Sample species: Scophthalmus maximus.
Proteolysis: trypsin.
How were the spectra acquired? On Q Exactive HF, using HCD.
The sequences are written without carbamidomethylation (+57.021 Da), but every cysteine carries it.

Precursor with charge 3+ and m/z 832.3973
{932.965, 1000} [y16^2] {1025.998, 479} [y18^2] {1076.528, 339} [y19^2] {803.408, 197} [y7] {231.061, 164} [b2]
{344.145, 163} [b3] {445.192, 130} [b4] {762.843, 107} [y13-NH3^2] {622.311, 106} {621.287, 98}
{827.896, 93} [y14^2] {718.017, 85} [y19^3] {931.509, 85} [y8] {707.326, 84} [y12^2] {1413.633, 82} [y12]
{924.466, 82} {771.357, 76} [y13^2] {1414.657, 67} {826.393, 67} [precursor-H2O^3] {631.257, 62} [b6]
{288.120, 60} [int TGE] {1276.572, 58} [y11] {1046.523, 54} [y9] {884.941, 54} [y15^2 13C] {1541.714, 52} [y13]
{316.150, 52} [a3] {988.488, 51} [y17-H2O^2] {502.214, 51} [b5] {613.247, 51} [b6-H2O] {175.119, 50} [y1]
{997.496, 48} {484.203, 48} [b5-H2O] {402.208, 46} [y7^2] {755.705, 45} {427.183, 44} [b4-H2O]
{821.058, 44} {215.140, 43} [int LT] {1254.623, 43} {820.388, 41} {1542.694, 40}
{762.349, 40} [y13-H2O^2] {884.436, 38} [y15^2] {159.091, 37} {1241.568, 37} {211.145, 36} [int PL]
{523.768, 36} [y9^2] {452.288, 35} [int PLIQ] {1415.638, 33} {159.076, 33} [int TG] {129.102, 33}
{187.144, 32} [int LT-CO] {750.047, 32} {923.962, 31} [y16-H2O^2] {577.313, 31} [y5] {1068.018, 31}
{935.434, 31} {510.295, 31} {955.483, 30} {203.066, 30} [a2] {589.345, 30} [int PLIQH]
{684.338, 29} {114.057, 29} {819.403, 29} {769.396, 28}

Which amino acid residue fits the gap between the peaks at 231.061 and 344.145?
With a residue mass of 113.084, leucine or isoleucine (L/I) matches the gap of 113.084.

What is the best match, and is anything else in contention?
DDLTGEPLIQHDDDKPEALMSR
Reliability: confident, 99%